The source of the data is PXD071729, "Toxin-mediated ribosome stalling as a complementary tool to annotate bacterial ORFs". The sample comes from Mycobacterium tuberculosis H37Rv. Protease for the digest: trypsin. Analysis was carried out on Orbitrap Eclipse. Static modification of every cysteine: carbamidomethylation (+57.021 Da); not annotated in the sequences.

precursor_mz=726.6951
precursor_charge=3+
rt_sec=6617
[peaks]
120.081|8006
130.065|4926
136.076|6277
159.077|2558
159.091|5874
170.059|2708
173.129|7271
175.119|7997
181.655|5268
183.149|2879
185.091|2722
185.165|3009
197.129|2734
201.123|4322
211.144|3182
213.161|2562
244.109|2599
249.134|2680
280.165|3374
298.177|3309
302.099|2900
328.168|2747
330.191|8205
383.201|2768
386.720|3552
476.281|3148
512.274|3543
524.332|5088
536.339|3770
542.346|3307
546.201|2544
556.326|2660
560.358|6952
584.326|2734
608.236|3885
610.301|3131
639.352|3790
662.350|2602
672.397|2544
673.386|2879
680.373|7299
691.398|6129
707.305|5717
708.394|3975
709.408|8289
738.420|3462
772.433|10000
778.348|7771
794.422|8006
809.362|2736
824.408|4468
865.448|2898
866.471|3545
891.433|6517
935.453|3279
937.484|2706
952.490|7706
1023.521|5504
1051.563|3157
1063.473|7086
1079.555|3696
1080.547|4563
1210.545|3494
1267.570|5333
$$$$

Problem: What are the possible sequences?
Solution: LPSIPMVQECASANGFTVTR
Certainty: near certain
Could also be: none

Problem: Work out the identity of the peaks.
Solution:
120.08: immonium F
794.42: y7
175.12: y1
952.49: y9
680.37: y6
1023.52: y10
639.35: b6
866.47: b8
512.27: y10++
738.42: b7
280.17: b3-H2O
298.18: b3
935.45: y9-NH3
211.14: b2
476.28: y4
865.45: y8
183.15: a2
328.17: internal PMV
662.35: y6-H2O
Probably co-isolated: WGFGDLAVCDGEK, 2+, precursor 727.33. Ions: b2 244.11, y5 608.24, y6 707.31, y10 1063.47, y11 1210.55, y12 1267.57